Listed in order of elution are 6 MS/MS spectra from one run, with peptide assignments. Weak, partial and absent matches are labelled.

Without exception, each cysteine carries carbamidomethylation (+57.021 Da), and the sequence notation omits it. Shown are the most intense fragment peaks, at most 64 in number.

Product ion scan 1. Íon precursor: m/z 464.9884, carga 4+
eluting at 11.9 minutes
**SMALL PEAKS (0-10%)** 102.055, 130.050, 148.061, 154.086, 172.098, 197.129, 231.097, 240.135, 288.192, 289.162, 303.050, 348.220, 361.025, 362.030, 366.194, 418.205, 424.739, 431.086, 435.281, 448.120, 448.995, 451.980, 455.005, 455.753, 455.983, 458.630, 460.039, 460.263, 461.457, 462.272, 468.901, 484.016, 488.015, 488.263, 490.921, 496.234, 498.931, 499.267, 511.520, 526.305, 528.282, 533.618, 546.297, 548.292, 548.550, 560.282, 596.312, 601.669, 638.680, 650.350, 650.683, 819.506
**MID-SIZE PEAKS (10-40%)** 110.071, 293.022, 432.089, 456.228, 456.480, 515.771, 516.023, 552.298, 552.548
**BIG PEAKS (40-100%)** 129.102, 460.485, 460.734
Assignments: y2 +NR = 289.162, y3 +E = 418.205, y4 +K = 546.297, y6++ +AN = 366.194, y8++ +ME = 496.234, y9++ +K = 560.282, y12+++ +LTH = 490.921, y13+++ +K = 533.618, b7-H2O++ = 424.739, a1 = 102.055, a2 = 231.097, prec-H2O++++ = 460.485, prec-NH3++++ = 460.734, immonium H = 110.071
Peptide call: EEKLTHKMEANKENR
ID confidence: high
Backbone bonds with an ion: 8 of 14; Protein match: Stathmin (STMN1, P16949); Residues the ladder does not order: L4-H6, M8-E9, A10-N11, N14-R15

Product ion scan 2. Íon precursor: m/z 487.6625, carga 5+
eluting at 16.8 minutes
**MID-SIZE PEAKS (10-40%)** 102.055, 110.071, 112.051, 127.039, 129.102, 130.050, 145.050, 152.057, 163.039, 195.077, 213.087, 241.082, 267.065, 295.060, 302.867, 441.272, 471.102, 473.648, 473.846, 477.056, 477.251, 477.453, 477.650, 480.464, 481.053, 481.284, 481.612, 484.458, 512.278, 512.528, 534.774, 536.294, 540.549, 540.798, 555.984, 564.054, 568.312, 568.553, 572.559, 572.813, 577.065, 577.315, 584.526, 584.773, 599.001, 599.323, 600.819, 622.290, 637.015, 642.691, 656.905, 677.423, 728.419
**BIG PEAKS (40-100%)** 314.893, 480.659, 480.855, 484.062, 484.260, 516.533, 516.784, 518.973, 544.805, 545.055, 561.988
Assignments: y11++ = 728.419, y12+++ +V = 518.973, y13+++ +E = 561.988, y15+++ +NQ = 642.691, y1-H2O = 130.050, b2-H2O = 241.082, a1 = 102.055, prec-H2O^5 = 484.062, prec-NH3^5 = 484.260, immonium H = 110.071, prec-NH3^5 iso1 = 484.458
Peptide call: EELHNQEVQKRKQLELRQE
ID confidence: low

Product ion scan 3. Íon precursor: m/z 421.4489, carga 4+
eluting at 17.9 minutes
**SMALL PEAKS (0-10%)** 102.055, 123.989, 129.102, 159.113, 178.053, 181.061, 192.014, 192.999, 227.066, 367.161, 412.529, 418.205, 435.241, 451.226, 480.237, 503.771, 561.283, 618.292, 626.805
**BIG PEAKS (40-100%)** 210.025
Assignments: y7++ = 435.241, y8++ +H = 503.771, y9++ +D = 561.283, y10++ +M = 626.805, y10+++ = 418.205, y11+++ +V = 451.226, y12+++ +S = 480.237, y10-NH3++ = 618.292, b2-H2O = 227.066, a1 = 102.055
Peptide call: EDSVMDHHFRKPAN
ID confidence: fairly high
Backbone bonds with an ion: 6 of 13; Protein match: SERPINE1 mRNA-binding protein 1 (SERBP1, Q8NC51); Residues the ladder does not order: E1-D2, H8-N14

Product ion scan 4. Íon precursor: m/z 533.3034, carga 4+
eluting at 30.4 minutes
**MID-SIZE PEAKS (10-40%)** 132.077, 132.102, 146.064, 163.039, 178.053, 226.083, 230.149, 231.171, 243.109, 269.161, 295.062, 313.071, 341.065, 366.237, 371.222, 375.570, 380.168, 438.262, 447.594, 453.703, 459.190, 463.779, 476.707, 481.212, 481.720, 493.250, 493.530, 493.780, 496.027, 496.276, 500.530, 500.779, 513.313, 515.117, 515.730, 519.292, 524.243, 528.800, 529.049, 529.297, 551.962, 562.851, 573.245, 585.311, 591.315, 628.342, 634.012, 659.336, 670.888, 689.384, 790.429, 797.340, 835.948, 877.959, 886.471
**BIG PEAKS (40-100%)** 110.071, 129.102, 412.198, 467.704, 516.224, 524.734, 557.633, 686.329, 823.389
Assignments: y1 +L = 132.102, y2 +V = 231.171, y6 = 689.384, y7 +T = 790.429, b6++ = 371.222, b8++ +GK = 463.779, b9++ +V = 513.313, b10++ +V = 562.851, b10+++ = 375.570, b12++ +SE = 670.888, b12+++ = 447.594, b14+++ +TN = 519.292, b15++ +D = 835.948, b15+++ = 557.633, b16++ +T = 886.471, b16+++ = 591.315, b17+++ +K = 634.012, b16-NH3++ = 877.959, prec-H2O++++ = 528.800, prec-NH3++++ = 529.049, prec-NH3++++ iso1 = 529.297
Peptide call: TRRIVDGKVVSETNDTKVL
ID confidence: high
Backbone bonds with an ion: 11 of 18; Protein match: Keratin, type I cytoskeletal 18 (KRT18, P05783); Residues the ladder does not order: T1-D6, G7-K8, S11-E12

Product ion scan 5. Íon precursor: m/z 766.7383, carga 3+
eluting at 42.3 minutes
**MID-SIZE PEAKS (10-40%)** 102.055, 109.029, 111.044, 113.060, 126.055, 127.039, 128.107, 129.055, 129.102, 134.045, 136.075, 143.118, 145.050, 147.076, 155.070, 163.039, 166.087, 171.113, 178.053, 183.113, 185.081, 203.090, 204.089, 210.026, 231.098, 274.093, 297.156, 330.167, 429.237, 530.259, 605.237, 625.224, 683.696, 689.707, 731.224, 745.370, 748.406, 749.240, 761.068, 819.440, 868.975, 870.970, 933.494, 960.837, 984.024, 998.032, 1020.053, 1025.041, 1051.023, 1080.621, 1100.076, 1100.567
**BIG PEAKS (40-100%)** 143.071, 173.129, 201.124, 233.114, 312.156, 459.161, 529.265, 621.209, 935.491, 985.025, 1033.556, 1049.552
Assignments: y1 +D = 134.045, y2 +V = 233.114, y6 = 529.265, y19++ = 870.970, y20++ +E = 935.491, y21++ +V = 985.025, y22++ +E = 1049.552, y23++ +T = 1100.076, b2 +VT = 201.124, b3 +E = 330.167, b4 +V = 429.237, b21++ = 998.032, b22++ +A = 1033.556, y16-NH3++ = 748.406, b2-H2O = 183.113, b3-H2O = 312.156, b22-NH3++ = 1025.041, a2 = 173.129, prec-NH3+++ = 761.068, LG-CO internal = 143.118, LG internal = 171.113, TE internal = 231.098, PGAA internal = 297.156, immonium E = 102.055
Peptide call: VTEVENGGSLGSKKGVNLPGAAVD
ID confidence: fairly high
Backbone bonds with an ion: 9 of 23; Protein match: Pyruvate kinase PKM (PKM, P14618); Residues the ladder does not order: N6-L18, P19-A21

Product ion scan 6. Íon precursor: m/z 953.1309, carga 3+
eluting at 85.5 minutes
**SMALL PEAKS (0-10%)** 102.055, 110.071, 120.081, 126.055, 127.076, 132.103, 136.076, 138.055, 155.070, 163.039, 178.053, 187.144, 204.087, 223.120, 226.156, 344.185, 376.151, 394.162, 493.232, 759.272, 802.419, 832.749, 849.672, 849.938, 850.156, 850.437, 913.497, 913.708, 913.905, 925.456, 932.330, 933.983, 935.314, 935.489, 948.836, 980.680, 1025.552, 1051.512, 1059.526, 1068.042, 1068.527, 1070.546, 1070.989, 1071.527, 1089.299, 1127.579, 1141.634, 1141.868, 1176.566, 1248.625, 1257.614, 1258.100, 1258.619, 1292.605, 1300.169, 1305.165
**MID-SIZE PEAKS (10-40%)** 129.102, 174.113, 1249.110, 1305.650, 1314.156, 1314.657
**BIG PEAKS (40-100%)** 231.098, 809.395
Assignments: y3 +LPD = 344.185, b2 +ET = 231.098, b3 +Y = 394.162, b4 +V = 493.232, b9 = 1051.512, b21++ = 1257.614, b22++ +L = 1314.156, b3-H2O = 376.151, b21-NH3++ = 1249.110, b22-H2O++ = 1305.165, b22-NH3++ = 1305.650, a1 = 102.055, immonium H = 110.071, immonium F = 120.081, immonium Y = 136.076, b22++ iso1 = 1314.657
Peptide call: ETYVPKAFDEKLFTFHADICTLPD
ID confidence: fairly high
Backbone bonds with an ion: 6 of 23; Protein match: Albumin (ALB, P02769); Residues the ladder does not order: E1-T2, P5-D9, E10-T21, P23-D24

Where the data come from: This sample is of Homo sapiens origin. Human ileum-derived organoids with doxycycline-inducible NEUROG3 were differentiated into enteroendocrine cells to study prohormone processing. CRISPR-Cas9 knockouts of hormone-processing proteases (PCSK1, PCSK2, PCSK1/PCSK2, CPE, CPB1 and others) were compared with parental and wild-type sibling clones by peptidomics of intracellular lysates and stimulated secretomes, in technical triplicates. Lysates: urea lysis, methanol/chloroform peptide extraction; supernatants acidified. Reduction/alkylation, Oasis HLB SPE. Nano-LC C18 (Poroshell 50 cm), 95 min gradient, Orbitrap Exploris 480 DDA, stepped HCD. Conditions of this sample: genotype: CPE knockout. Protease digestion: not performed. Data acquired on Orbitrap Exploris 480.